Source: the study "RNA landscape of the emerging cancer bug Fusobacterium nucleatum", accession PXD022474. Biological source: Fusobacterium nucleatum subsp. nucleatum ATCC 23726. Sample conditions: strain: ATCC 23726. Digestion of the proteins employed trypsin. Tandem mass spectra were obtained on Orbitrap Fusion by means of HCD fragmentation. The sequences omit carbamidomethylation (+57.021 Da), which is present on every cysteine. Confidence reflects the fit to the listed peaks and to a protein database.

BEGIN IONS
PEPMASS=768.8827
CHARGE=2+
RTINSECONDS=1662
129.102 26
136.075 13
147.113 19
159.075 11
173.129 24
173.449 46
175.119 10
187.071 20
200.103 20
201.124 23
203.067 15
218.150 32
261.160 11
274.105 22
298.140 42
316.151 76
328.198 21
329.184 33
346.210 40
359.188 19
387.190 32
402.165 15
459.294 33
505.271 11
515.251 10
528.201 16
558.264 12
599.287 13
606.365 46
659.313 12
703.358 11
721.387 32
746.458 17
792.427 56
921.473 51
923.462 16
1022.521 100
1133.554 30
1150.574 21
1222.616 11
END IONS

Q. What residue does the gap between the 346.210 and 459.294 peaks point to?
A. The step is 113.084; leucine or isoleucine (L/I) has residue mass 113.084 and matches it.

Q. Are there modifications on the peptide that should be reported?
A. No reportable modification.

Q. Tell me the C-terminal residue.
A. K, that is, lysine.

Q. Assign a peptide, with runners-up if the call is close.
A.
* LSDAQTEADFLQAK (prob. 0.99)

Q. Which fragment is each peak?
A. 129.102 -> y1-H2O, 147.113 -> y1, 159.075 -> int DA-CO, 173.129 -> a2, 187.071 -> int DA, 200.103 -> int AQ, 201.124 -> b2, 203.067 -> int SD, 218.150 -> y2, 261.160 -> int FL, 274.105 -> int SDA, 298.140 -> b3-H2O, 316.151 -> b3, 328.198 -> y3-H2O, 329.184 -> y3-NH3, 346.210 -> y3, 387.190 -> b4, 402.165 -> int SDAQ, 459.294 -> y4, 515.251 -> b5, 606.365 -> y5, 721.387 -> y6, 792.427 -> y7, 921.473 -> y8, 1022.521 -> y9, 1133.554 -> y10-NH3, 1150.574 -> y10

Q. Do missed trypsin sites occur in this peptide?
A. None.

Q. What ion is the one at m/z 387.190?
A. The signal at m/z 387.190 is annotated b4: the first 4 residues (LSDA), charge 1+.

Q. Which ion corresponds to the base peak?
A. mz=1022.521; ion=y9; description=the last 9 residues (TEADFLQAK), charge 1+

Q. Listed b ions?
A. b2, b3, b4 and b5.